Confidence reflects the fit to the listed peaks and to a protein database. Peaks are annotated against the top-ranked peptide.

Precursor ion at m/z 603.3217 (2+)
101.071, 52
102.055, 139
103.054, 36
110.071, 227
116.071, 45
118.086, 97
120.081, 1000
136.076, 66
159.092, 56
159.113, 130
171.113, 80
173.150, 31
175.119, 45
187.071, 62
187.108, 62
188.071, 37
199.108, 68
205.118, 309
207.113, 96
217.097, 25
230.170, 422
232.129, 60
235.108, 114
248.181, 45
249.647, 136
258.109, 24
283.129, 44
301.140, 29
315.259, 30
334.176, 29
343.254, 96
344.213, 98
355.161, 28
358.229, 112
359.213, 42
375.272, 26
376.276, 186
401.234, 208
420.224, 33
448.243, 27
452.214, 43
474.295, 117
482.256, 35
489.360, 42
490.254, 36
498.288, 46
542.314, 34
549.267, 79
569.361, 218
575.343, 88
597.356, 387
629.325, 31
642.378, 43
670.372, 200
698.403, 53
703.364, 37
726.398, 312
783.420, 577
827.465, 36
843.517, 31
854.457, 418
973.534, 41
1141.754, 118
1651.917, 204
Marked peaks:
| m/z | ion |
|---|---|
| 120.08 | F immonium |
| 783.42 | b6 |
| 230.17 | tag ion |
| 854.46 | b7 |
| 597.36 | b4 |
| 726.40 | b5 |
| 205.12 | y2 |
| 569.36 | a4 |
| 401.23 | b2 |
| 102.06 | E immonium |
| 235.11 | int(FS) |
| 344.21 | b1 |
| 118.09 | y1 |
| 207.11 | int(FS-CO) |
| 187.07 | int(EG) |
| 187.11 | y2-H2O |
| 698.40 | a5 |
| 498.29 | b3 |
| 334.18 | y3-H2O |
| 217.10 | int(FS-H2O) |
| 258.11 | int(EGA) |
First choice: [TMT6plex]-NGPVEGAFSV
Conf.: very high
Modifications: a TMT 6/10/11-plex tag on the N-terminus
Chemical formula: C51[13C]4H85N12[15N]O17
Calculated mass: 1204.6291 Da
Error: -0.2 ppm
Share of listed intensity explained: 61%
From protein: Cathepsin B (CTSB, P07858)
Protein positions: 246-255
Measured neutral mass: 1204.629 Da
Cleavage: one end was not made by the enzyme
Order not fixed by the main ion series: none

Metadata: Material from Homo sapiens was analysed. Sample details: material: esophageal biopsy; multiplexed: Barrett's esophagus, paired adjacent normal and non-Barrett's control biopsies. Digestion of the proteins employed trypsin. Measurements were performed with Q Exactive HF-X as the instrument. Peaks come from MaxQuant's processed lists, in which most multiply charged fragments are given as 1+.